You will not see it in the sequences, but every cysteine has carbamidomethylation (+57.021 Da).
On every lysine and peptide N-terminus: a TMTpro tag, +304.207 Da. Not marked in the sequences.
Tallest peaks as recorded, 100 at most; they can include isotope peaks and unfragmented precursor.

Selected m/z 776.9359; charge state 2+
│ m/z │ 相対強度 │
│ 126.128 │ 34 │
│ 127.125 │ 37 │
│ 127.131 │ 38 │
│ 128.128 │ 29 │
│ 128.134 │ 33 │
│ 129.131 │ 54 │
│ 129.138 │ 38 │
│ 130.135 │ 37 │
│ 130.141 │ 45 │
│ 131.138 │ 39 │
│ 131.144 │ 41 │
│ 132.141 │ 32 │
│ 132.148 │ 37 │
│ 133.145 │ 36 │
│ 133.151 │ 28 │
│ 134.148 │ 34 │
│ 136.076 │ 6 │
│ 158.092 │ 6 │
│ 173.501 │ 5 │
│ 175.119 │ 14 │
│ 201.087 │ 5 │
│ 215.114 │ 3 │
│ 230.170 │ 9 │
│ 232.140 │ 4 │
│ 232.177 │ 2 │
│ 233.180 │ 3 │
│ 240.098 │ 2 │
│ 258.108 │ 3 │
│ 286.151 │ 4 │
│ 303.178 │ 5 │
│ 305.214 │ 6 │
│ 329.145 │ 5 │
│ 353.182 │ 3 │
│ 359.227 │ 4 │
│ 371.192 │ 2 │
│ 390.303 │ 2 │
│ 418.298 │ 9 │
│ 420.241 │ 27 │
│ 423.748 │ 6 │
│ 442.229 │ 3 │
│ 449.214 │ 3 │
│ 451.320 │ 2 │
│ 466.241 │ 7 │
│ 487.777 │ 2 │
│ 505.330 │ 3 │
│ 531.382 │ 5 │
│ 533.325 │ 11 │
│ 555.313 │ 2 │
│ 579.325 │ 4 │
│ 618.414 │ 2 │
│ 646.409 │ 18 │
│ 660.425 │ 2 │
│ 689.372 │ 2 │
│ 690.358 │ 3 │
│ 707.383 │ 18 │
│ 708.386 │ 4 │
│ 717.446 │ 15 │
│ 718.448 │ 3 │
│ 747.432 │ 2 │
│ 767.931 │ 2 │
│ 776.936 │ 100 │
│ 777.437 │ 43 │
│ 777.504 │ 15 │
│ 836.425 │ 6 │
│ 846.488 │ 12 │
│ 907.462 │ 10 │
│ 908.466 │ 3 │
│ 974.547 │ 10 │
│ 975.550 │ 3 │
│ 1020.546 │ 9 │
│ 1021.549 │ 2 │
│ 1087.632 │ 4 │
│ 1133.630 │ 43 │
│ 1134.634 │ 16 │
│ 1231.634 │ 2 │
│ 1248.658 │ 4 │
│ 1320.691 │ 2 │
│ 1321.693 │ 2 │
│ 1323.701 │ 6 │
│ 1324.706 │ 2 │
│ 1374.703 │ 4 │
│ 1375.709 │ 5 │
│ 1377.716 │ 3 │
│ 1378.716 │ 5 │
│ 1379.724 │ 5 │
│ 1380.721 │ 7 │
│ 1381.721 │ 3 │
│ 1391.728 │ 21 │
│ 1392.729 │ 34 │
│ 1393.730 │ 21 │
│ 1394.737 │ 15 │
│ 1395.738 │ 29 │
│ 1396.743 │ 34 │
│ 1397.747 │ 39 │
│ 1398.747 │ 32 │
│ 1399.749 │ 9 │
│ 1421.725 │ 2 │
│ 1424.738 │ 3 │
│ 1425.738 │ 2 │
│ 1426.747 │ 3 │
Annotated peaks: y1 at 175.119; y2 at 232.140; y3 at 303.178; y4 at 466.241; y5 at 579.325; y6 at 707.383; y7 at 836.425; y8 at 907.462; y9 at 1020.546; y10 at 1133.630; b1 at 420.241; b2 at 533.325; b3 at 646.409; b4 at 717.446; b5 at 846.488; b6 at 974.547; b7 at 1087.632; y1-NH3 at 158.092; y2-NH3 at 215.114; y3-NH3 at 286.151; y4-NH3 at 449.214; y6-NH3 at 690.358; a2 at 505.330; a3 at 618.414; prec-H2O(2+) at 767.931; prec(2+) at 776.936; int. AE at 201.087; int. EQ-H2O at 240.098; int. EQ at 258.108; int. AEQ at 329.145; int. EQL-H2O at 353.182; int. EQL at 371.192; int. LAEQ at 442.229; Y immonium at 136.076; intact tag at 305.214; tag reporter at 126.128; tag reporter at 127.125; tag reporter at 127.131; tag reporter at 128.128; tag reporter at 128.134; tag reporter at 129.131; tag reporter at 129.138; tag reporter at 130.135; tag reporter at 130.141; tag reporter at 131.138; tag reporter at 131.144; tag reporter at 132.141; tag reporter at 132.148; tag reporter at 133.145; tag reporter at 133.151; tag reporter at 134.148; y6+i at 708.386; b4+i at 718.448; prec(2+)+i at 777.437; y8+i at 908.466; b6+i at 975.550; y9+i at 1021.549; y10+i at 1134.634
Candidate sequences:
* DLLAEQLYAGR	almost certain, 99%
Intensity explained: 74%
Cleavages seen: 10 of 10
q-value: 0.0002
From protein: Protein THEM6 (Them6, Q5XIE1)
Position in protein: 43-53
Taxon: Rattus norvegicus
Measured neutral mass: 1551.857 Da
Stretches of unproven order: none

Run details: The specimen is from Rattus norvegicus. Sample conditions: material: whole brain. Protease: trypsin. Fragmentation by HCD; spectra measured on Orbitrap Fusion.